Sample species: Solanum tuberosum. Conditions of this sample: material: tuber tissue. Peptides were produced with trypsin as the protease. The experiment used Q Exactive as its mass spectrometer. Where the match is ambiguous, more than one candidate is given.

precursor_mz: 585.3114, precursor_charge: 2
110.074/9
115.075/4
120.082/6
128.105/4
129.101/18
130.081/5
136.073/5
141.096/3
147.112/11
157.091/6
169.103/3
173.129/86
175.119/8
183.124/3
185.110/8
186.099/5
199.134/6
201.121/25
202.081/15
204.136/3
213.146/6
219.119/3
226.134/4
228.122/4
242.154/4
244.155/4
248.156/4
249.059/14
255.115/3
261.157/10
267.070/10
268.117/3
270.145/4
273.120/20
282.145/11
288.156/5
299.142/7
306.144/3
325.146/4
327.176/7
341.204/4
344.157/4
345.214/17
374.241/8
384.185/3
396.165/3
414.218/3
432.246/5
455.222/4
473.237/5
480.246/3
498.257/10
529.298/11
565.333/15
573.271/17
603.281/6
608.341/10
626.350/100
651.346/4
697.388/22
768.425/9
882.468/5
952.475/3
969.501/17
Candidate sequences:
1) SISNAAPPSPTK (0.99)
Modifications: none; Mass error: -0.5 ppm; Share of listed intensity explained: 63%; Cleavages seen: 9 of 11; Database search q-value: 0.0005; Protein match: L-lactate dehydrogenase (LOC102604318, M1A0Y3); Protein positions: 24-35; Protein's organism: Solanum tuberosum
Annotation: 626.350 -> y6; 173.129 -> a2; 201.121 -> b2; 697.388 -> y7; 273.120 -> internal SNA; 129.101 -> y1-18; 969.501 -> y10; 345.214 -> y3; 202.081 -> internal SN; 147.112 -> y1; 282.145 -> internal PPS; 529.298 -> y5; 608.341 -> y6-18; 768.425 -> y8; 432.246 -> y4; 473.237 -> b5; 882.468 -> y9; 288.156 -> b3; 270.145 -> b3-18; 455.222 -> b5-18; 344.157 -> internal SNAA; 952.475 -> y10-17; 480.246 -> internal PPSPT; 384.185 -> b4-18